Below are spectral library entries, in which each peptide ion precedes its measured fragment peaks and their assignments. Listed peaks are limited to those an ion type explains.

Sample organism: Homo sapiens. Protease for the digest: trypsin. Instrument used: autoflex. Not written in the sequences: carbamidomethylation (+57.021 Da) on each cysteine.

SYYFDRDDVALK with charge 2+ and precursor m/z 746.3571
223.108  19 [a2]
251.101  20 [b2]
260.193  17 [y2]
331.234  11 [y3]
408.730  6 [y7++]
414.168  18 [b3]
430.300  45 [y4]
545.326  18 [y5]
581.250  14 [b9++]
616.764  22 [b10++]
621.308  21 [y10++]
658.250  7 [b5-H2O]
664.795  6 [b11-NH3++]
676.259  9 [b5]
816.456  28 [y7]
832.369  11 [b6]
914.459  10 [y8-NH3]
931.483  11 [y8]
947.374  19 [b7]
1062.411  100 [b8]
1078.556  14 [y9]
1161.475  28 [b9]
1204.518  23 [a10]
1232.521  69 [b10]
1241.604  19 [y10]
1345.605  27 [b11]
1346.609  29 [b11 isotope]
Match probability: 0.99

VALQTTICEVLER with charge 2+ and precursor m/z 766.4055
242.151  10 [internal LQ]
313.184  8 [internal ALQ]
412.255  24 [b4]
414.232  9 [internal ALQT]
417.241  26 [y3]
513.299  8 [b5]
596.338  29 [b6-H2O]
615.806  12 [y10-H2O++]
624.814  21 [y10++]
645.349  24 [y5]
672.344  11 [y11-H2O++]
672.845  14 [y11-NH3++]
673.347  16 [y11-NH3++ isotope]
757.406  35 [p-H2O++]
805.385  100 [y6]
918.471  64 [y7]
1019.515  55 [y8]
1120.566  78 [y9]
1231.588  10 [y10-NH3]
1232.598  10 [y10-NH3 isotope]
1248.621  25 [y10]
Match probability: 0.99